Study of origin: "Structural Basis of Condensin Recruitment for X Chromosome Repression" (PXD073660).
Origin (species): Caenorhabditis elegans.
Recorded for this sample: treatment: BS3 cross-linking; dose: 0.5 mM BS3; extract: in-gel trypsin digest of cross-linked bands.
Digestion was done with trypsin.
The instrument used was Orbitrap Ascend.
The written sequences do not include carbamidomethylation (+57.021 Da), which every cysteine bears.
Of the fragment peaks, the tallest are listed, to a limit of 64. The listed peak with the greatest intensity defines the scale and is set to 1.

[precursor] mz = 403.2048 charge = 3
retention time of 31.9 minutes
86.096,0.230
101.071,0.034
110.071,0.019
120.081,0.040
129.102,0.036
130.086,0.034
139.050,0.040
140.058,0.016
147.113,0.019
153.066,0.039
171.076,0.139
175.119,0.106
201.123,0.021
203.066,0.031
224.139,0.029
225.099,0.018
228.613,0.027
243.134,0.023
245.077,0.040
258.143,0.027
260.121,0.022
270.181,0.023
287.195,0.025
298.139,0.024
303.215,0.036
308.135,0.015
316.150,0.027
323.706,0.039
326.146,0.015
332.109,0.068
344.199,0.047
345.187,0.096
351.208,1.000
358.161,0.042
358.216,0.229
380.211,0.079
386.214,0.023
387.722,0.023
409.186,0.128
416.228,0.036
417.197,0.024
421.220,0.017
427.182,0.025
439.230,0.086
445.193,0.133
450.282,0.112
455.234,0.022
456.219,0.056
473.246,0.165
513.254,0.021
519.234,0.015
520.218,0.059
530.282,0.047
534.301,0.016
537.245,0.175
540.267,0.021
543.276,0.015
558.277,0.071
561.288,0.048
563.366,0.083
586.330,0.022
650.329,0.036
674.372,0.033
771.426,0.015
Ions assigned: y1 +R (175.119), y3 +SM[Oxidation] (409.186), y4 +Q (537.245), y5 +L (650.329), b2 +LS (201.123), b3 +D (316.150), b4 +E (445.193), b5 +L (558.277), y2-NH3^2 (153.066), y3-CH4SO (345.187), y4-CH4SO (473.246), y4-H2O (519.234), y4-NH3 (520.218), y4-H2O^2 (260.121), y5-CH4SO (586.330), b3-H2O (298.139), b4-H2O (427.182), b5-H2O (540.267), a4 (417.197), a5 (530.282), int(SDE) (332.109), int(DEL) (358.161), Imm-L/I (86.096), Imm-Q (101.071)
Call: LSDELLQSM[Oxidation]R
Confidence: high, 99%
Mods: oxidation on M9 | Monoisotopic mass: 1206.5914 Da | Cleavages seen: 7 of 9 | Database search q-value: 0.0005 | From protein: Chromosome condensation protein dpy-27 (dpy-27, P48996) | Measured neutral mass: 1206.593 Da | Residues the ladder does not order: L1-S2, S8-M9